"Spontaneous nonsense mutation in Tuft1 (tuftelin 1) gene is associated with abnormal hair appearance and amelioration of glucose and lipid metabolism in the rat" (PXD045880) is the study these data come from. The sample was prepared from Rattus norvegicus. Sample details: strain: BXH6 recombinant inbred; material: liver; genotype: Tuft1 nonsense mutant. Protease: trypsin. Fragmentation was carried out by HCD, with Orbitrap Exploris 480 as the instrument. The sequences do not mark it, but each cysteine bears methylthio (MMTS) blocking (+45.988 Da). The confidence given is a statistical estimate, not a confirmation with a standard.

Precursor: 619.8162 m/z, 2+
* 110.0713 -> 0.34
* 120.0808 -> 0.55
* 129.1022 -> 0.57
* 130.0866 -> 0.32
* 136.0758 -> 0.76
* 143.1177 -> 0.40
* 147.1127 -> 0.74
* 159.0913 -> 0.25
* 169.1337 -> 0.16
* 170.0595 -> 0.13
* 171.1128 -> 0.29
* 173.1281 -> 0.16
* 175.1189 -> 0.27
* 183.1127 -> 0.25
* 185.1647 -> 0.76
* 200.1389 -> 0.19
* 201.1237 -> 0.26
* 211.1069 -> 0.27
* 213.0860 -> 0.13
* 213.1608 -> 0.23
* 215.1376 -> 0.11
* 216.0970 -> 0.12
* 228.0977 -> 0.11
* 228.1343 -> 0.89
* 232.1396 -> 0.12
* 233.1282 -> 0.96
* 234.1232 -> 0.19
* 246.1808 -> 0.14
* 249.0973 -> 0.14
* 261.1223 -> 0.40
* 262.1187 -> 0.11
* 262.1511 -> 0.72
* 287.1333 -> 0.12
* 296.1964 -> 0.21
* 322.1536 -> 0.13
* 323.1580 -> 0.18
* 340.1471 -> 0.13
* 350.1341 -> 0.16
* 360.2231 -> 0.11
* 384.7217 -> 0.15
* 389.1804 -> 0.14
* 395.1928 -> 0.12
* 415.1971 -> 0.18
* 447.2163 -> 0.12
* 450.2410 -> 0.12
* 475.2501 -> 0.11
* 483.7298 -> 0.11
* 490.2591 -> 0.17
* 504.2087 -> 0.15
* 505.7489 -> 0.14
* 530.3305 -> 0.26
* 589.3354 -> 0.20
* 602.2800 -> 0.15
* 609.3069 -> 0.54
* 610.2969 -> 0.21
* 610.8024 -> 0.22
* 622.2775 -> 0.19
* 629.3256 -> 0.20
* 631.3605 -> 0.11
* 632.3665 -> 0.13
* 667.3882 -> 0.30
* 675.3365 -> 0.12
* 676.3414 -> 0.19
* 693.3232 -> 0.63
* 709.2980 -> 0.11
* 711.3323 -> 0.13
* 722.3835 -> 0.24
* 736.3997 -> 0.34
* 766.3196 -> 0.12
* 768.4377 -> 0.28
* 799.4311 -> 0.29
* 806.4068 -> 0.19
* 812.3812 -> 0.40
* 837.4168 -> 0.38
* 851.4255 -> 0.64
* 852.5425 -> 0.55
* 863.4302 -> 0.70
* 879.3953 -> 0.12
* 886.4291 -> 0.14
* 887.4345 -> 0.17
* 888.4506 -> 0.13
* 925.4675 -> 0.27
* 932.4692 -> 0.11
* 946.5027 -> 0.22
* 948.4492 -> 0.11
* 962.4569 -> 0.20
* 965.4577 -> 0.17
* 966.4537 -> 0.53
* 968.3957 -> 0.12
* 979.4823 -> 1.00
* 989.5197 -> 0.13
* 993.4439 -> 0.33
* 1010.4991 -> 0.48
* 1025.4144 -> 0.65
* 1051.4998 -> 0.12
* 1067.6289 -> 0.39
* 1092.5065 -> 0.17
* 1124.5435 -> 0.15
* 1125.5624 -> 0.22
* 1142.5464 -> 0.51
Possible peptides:
1. [-17.0265]-QDLMTHGINVK (0.90)
Mods: cyclisation to pyroglutamate on the N-terminus | Error: +4.3 ppm | Cleavages seen: 8 of 10 | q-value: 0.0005 | Precursor neutral mass: 1237.618 Da | Order not shown by the fragments: Q1-L3
Ions assigned: 110.0713 -> H immonium, 129.1022 -> y1-H2O, 130.0866 -> y1-NH3, 147.1127 -> y1, 246.1808 -> y2, 340.1471 -> b3, 360.2231 -> y3, 384.7217 -> y7++, 450.2410 -> y8++, 530.3305 -> y5, 610.8024 -> parent-H2O++, 667.3882 -> y6, 709.2980 -> b6, 766.3196 -> b7, 768.4377 -> y7, 879.3953 -> b8, 993.4439 -> b9, 1092.5065 -> b10